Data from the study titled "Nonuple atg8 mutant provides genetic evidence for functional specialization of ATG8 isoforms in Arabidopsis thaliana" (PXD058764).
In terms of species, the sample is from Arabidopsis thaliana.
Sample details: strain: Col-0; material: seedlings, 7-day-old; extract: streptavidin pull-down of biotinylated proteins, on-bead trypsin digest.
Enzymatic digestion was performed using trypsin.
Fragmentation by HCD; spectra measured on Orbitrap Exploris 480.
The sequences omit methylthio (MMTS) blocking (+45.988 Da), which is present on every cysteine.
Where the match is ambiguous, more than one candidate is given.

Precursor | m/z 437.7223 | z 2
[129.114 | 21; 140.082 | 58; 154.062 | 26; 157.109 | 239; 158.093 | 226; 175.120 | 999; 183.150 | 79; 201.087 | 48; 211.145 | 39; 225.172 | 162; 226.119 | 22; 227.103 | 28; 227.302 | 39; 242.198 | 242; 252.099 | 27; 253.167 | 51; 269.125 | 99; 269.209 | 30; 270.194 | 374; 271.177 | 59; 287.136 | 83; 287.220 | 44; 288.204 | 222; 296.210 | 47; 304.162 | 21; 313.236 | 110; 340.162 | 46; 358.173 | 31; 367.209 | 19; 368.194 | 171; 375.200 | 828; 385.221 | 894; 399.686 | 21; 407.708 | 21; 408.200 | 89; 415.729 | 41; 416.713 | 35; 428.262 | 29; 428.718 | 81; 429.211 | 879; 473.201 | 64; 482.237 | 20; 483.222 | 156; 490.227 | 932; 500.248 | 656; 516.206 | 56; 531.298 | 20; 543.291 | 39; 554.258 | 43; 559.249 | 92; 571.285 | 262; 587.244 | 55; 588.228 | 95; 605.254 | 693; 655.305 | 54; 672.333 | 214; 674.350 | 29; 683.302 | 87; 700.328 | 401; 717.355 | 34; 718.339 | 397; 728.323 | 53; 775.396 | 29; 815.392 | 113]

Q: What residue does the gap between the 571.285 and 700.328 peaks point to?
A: Gap: 129.043 | Match: glutamate (E) | Residue mass: 129.043

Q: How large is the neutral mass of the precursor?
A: 873.430 Da = 2 × (m/z − 1.00728).

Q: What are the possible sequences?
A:
- RLN[+0.9840]DAER (prob. 99%)

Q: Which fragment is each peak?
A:
  129.114 a1
  157.109 y1-H2O
  158.093 y1-NH3
  175.120 y1
  201.087 internal-AE
  242.198 a2
  253.167 b2-NH3
  270.194 b2
  287.136 y2-NH3
  304.162 y2
  358.173 y3-NH3
  367.209 b3-H2O
  368.194 b3-NH3
  375.200 y3
  385.221 b3
  428.718 parent-H2O^2+
  429.211 parent-NH3^2+
  473.201 y4-NH3
  482.237 b4-H2O
  483.222 b4-NH3
  490.227 y4
  500.248 b4
  543.291 a5
  554.258 b5-NH3
  571.285 b5
  587.244 y5-H2O
  588.228 y5-NH3
  605.254 y5
  672.333 a6
  683.302 b6-NH3
  700.328 b6
  718.339 y6

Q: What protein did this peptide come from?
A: Hsp70-Hsp90 organizing protein 1 (HOP1, Q9LNB6), residues 361 to 367 (shared; other genes: 1).

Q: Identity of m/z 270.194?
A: Identity of m/z 270.194: b2 - the first 2 residues (RL), charge 1+.

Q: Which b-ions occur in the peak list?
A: b2, b3, b4, b5 and b6.